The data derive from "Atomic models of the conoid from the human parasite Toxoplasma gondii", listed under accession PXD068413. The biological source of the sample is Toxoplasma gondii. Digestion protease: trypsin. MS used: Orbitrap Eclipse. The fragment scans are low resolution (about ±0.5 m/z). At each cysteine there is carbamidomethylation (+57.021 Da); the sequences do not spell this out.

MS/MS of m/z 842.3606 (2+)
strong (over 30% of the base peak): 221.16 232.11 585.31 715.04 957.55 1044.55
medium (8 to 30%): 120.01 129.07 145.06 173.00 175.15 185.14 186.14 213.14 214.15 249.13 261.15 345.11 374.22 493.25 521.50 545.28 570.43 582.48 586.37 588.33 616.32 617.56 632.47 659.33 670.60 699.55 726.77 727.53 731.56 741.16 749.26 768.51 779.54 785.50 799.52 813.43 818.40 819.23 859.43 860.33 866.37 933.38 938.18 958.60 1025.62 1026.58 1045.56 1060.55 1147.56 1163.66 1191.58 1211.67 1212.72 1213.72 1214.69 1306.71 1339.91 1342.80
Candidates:
  TFEDFSPEDAGPSER (very high)
Mods: none
Mass error: +0.4 ppm
Matched intensity: 33%
Bond coverage: 9 of 14
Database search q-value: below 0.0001
Protein: B-box zinc finger domain-containing protein (TGME49_299190, A0A125YX97)
Location: 308-322
Taxon: Toxoplasma gondii
Observed mass: 1682.707 Da
Peak identities:
y1: 175.15
y5: 545.28
y6: 616.32
y8: 860.33
y9: 957.55
y10: 1044.55
y11: 1191.58
y12: 1306.71
b2: 249.13
b4: 493.25
y3-17: 374.22
a2: 221.16
imm. F: 120.01
y9 13C: 958.60
y10 13C: 1045.56